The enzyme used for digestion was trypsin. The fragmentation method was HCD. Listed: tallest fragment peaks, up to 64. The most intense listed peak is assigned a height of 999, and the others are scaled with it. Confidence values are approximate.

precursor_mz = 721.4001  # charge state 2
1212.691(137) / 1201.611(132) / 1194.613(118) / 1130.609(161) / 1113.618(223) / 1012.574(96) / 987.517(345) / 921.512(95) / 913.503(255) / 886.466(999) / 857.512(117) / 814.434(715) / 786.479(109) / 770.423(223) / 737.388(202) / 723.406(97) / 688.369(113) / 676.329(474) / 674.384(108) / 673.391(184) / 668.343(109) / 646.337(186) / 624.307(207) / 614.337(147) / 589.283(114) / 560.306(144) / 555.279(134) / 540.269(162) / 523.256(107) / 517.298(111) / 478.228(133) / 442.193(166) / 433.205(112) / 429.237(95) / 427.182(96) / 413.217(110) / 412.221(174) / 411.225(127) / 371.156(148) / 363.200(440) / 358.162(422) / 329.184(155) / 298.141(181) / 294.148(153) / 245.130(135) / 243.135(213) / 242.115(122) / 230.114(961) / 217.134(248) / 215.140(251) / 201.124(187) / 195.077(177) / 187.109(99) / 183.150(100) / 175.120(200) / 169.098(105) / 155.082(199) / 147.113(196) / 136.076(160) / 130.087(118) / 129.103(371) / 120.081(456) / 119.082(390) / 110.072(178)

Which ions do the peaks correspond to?
147.113 = y1+ +K; 517.298 = y4+ +LEQ; 646.337 = y5+ +E; 814.434 = y7+ +PA; 913.503 = y8+ +V; 1012.574 = y9+ +V; 1113.618 = y10+ +T; 1212.691 = y11+ +V; 230.114 = b2+ +TQ; 329.184 = b3+ +V; 129.103 = y1-H2O+; 130.087 = y1-NH3+; 412.221 = b4-H2O+; 298.141 = internal PAE; 411.225 = internal PAEL; 540.269 = internal PAELE

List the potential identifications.
TQVTVVPAELEQK
Confidence in the match: 99%
Probably mixed in: IEDVTPIPTDSTR/2 at m/z 722.37, with 175.120 = y1+; 243.135 = b2+; 358.162 = b3+; 363.200 = y3+; 478.228 = y4+; 676.329 = y6+; 886.466 = y8+; 987.517 = y9+; 1201.611 = y11+